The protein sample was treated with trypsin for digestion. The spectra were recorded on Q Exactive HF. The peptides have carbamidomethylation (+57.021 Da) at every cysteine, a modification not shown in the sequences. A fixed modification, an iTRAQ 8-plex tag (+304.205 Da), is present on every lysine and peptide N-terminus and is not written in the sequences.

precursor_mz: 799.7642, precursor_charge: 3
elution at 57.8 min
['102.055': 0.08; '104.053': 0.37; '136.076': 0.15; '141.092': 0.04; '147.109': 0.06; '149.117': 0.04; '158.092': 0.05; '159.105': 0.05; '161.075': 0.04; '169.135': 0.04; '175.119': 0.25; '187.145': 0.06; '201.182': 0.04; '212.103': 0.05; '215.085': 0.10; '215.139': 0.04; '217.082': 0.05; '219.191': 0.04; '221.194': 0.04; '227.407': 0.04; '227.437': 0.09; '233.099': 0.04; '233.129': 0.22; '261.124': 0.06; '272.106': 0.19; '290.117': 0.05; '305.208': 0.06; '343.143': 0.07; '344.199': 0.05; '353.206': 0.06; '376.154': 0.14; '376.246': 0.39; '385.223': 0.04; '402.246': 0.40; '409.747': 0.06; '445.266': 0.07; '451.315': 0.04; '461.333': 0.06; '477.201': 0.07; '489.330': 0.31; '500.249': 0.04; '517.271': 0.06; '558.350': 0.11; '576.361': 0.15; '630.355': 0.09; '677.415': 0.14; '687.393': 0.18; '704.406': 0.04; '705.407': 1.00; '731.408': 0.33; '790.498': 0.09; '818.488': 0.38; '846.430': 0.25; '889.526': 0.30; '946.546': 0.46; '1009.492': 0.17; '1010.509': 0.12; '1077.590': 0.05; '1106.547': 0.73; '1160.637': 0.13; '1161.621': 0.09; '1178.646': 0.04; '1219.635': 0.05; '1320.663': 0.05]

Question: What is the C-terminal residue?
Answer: Arginine (R)

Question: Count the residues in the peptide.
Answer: It has 19 residues.

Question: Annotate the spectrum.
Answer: 175.119 y1 +R | 402.246 y3 +QV | 517.271 y4 +D | 630.355 y5 +L | 731.408 y6 +T | 846.430 y7 +D | 1009.492 y8 +Y | 1106.547 y9 +P | 1219.635 y10 +L | 1320.663 y11 +T | 376.246 b1 +A | 489.330 b2 +L | 576.361 b3 +S | 705.407 b4 +E | 818.488 b5 +I | 889.526 b6 +A | 946.546 b7 +G | 1077.590 b8 +M | 1178.646 b9 +T | 158.092 y1-NH3 | 385.223 y3-NH3 | 500.249 y4-NH3 | 558.350 b3-H2O | 687.393 b4-H2O | 1160.637 b9-H2O | 461.333 a2 | 677.415 a4 | 790.498 a5 | 187.145 internal-TL-CO | 215.139 internal-TL | 217.082 internal-SE | 233.129 internal-PY-CO | 261.124 internal-PY | 272.106 internal-GMT-H2O | 290.117 internal-GMT | 102.055 Imm-E | 104.053 Imm-M | 136.076 Imm-Y

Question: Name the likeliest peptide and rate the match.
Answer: ALSEIAGMTLPYDTLDQVR
Estimated confidence: 90%

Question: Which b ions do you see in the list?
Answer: b1, b2, b3, b4, b5, b6, b7, b8 and b9.

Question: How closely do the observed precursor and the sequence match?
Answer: Error in ppm: +6.0 (calculated m/z 799.7594).

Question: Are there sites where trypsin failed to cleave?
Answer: None present.